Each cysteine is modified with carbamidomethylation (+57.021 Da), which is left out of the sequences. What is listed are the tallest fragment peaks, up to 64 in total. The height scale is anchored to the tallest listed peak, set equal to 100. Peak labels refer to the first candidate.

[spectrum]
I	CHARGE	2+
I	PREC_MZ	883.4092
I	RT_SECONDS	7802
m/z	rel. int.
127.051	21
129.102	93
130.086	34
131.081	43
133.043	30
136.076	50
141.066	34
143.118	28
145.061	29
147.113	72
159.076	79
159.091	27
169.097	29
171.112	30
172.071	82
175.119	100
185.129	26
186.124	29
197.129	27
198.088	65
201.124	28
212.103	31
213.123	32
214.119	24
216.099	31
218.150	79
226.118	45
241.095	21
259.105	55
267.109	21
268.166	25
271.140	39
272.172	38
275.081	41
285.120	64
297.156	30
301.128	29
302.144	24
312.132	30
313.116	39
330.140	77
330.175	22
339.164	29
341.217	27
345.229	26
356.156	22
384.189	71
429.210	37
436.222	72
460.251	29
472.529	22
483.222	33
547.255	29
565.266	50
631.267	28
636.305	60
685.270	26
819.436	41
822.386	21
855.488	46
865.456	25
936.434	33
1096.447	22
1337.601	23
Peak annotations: 129.102 [y1-H2O] | 172.071 [int GN] | 218.150 [y2] | 159.076 [b2] | 330.140 [b4] | 436.222 [y4] | 147.113 [y1] | 198.088 [b3-H2O] | 636.305 [y6] | 259.105 [int SGN] | 565.266 [y5] | 131.081 [a2] | 275.081 [int CN] | 271.140 [int GNV] | 313.116 [b4-NH3] | 429.210 [b5] | 130.086 [y1-NH3] | 141.066 [b2-H2O] | 936.434 [y8] | 483.222 [b6-NH3] | 216.099 [b3] | 133.043 [Imm-C(cam)] | 312.132 [b4-H2O] | 171.112 [int VA] | 547.255 [y5-H2O] | 301.128 [int NW] | 145.061 [int SG] | 186.124 [int NV-CO] | 143.118 [int VA-CO] | 201.124 [y2-NH3] | 159.091 [Imm-W] | 341.217 [int VAGL] | 302.144 [a4] | 214.119 [int NV] | 1337.601 [y12] | 1096.447 [y9] | 127.051 [int SG-H2O] | 822.386 [y7] | 241.095 [int SGN-H2O]
ID: ASGNVAGLCNWAESMAK (confidence 99%)
Modifications: only the fixed ones; Molecular formula: C73H116N22O25S2; Theoretical neutral mass: 1764.7923 Da; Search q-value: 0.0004; Species: Chlamydomonas reinhardtii; Order not shown by the fragments: A1-S2, A6-L8, S14-M15

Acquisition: Biological source: Chlamydomonas reinhardtii. The study characterises the ciliary glycocalyx of Chlamydomonas reinhardtii, whose main component is the mucin-like glycoprotein FMG1B, using cryo-EM, cryo-ET and proteomics, and compares wild type with fmg1b and fmg1a-fmg1b mutants. The runs deposited here are in-source CID LC-MS/MS analyses of isolated cilia from the wild-type strain, used to identify N-glycosites of FMG1B. Isolated cilia lysed in Tris/SDS buffer with sonication, 60 µg protein digested with trypsin and desalted; nano-LC on a 50 cm C18 column, Q Exactive HF, in-source collision-induced dissociation MS/MS for N-glycopeptide identification. Experimental condition: strain: M32; genotype: wild type; material: isolated cilia. Proteins were proteolysed with trypsin. Spectra were recorded on Q Exactive HF using HCD fragmentation.